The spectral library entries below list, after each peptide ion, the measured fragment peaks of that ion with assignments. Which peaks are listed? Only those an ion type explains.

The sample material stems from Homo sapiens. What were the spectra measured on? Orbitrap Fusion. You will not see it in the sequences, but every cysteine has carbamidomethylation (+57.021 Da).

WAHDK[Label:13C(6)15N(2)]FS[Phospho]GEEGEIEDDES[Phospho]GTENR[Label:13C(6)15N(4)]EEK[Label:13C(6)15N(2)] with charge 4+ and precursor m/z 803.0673
[
120.0805 (277) <imm. F>
137.1162 (430) <y1-H2O+>
155.1267 (304) <y1+>
159.0915 (1000) <imm. W>
230.1286 (492) <a2+>
253.0932 (251) <int HD>
258.1237 (298) <b2+>
266.1590 (347) <y2-H2O+>
284.1695 (363) <y2+>
395.1860 (363) <b3+>
490.7419 (403) <y8++>
524.7398 (374) <b9-H3PO4++>
525.2463 (424) <y9-H3PO4++>
589.2632 (507) <b10-H3PO4++>
589.7707 (736) <y10-H3PO4++>
647.2877 (497) <y11-H3PO4++>
682.2924 (489) <b12-H3PO4++>
693.3624 (224) <y5+>
696.2880 (194) <y11++>
704.8004 (513) <y12-H3PO4++>
731.2855 (320) <b12++>
769.3220 (967) <y13-H3PO4++>
778.5761 (277) <precursor-H3PO4++++>
778.8250 (371) <b13-H2O++>
822.4019 (229) <y6+>
825.8623 (740) <y14-H3PO4++>
890.3819 (223) <y15-H3PO4++>
918.8927 (923) <y16-H3PO4++>
980.4731 (228) <y8+>
983.4161 (335) <y17-H3PO4++>
1048.4653 (207) <b9-H3PO4+>
1049.4877 (251) <y9-H3PO4+>
1178.5322 (256) <y10-H3PO4+>
]
Assignment confidence: 98%

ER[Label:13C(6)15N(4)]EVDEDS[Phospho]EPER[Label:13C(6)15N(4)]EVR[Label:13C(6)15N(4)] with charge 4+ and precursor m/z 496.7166
[
185.1269 (172) <y1+>
217.0814 (76) <int DE-CO>
245.0762 (84) <int DE>
269.1525 (52) <y6+++>
278.1479 (159) <b2-H2O+>
279.1333 (85) <b2-NH3+>
284.1954 (430) <y2+>
290.1775 (111) <y4++>
296.1587 (131) <b2+>
397.2068 (145) <a3+>
403.2247 (1000) <y6++>
407.1907 (317) <b3-H2O+>
425.2021 (392) <b3+>
458.7372 (83) <y7-H2O++>
459.2312 (49) <y7-NH3++>
467.7453 (176) <y7++>
502.2570 (580) <y8-H3PO4++>
506.2596 (297) <b4-H2O+>
524.2703 (163) <b4+>
559.7703 (900) <y9-H3PO4++>
621.2878 (217) <b5-H2O+>
624.2915 (372) <y10-H3PO4++>
639.2971 (399) <b5+>
664.2803 (98) <y10-H2O++>
681.8052 (226) <y11-H3PO4++>
768.3398 (65) <b6+>
]
Assignment confidence: 99%

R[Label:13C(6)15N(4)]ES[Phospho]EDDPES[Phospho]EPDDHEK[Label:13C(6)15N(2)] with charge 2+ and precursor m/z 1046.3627
[
267.1057 (75) <int HE>
296.1559 (247) <b2+>
365.1753 (203) <b3-H3PO4+>
421.2233 (388) <y3+>
475.6844 (61) <b8-H3PO4++>
494.2187 (124) <b4-H3PO4+>
536.2483 (262) <y4+>
594.2130 (111) <int PDDHE>
609.2415 (214) <b5-H3PO4+>
707.2230 (194) <b5+>
724.2653 (1000) <b6-H3PO4+>
730.3135 (110) <y6-H2O+>
748.3240 (332) <y6+>
822.2413 (634) <b6+>
920.2938 (97) <b15-H3PO4++>
997.3558 (498) <precursor-H3PO4++>
1172.4723 (698) <y10-H3PO4+>
1246.4067 (118) <b10-H3PO4+>
1270.4529 (90) <y10+>
1271.4524 (115) <y10+ iso1>
]
Assignment confidence: 99%